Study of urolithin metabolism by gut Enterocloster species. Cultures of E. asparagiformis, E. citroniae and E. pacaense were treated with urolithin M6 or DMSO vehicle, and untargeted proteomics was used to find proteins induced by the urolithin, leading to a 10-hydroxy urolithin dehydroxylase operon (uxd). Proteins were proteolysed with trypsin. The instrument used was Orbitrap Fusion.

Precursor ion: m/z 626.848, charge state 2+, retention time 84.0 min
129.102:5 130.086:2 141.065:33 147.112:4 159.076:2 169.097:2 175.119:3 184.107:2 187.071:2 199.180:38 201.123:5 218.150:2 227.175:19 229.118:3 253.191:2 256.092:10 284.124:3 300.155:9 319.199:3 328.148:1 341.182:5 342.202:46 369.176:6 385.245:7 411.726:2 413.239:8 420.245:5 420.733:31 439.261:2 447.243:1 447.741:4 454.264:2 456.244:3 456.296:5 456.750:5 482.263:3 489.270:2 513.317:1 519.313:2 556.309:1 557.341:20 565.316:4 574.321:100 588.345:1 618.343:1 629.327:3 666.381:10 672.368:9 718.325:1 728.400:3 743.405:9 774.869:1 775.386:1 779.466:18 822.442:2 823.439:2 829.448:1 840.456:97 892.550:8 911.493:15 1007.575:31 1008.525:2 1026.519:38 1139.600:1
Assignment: LLDAPADTPALR (confidence 0.99)
Modified residues: none; Formula: C55H93N15O18; Monoisotopic mass: 1251.6823 Da; Bonds covered: 9 of 11; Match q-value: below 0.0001; Protein match: Dihydroxyacetone kinase subunit DhaK (dhaK, A0ABV1DE43); Protein's organism: Enterocloster hominis
Annotated peaks:
175.119: y1
456.296: y4
557.341: y5
672.368: y6
743.405: y7
840.456: y8
420.733: y8^2+
911.493: y9
1026.519: y10
1139.600: y11
227.175: b2
342.202: b3
413.239: b4
439.261: y4-17
822.442: y8-18
411.726: y8-18^2+
447.243: y9-18^2+
447.741: y9-17^2+
199.180: a2
385.245: a4
159.076: DA-28 internal
169.097: AP internal
187.071: DA internal
201.123: LD-28 internal
229.118: LD internal
284.124: DAP internal
300.155: LDA internal
823.439: y8-18 M+1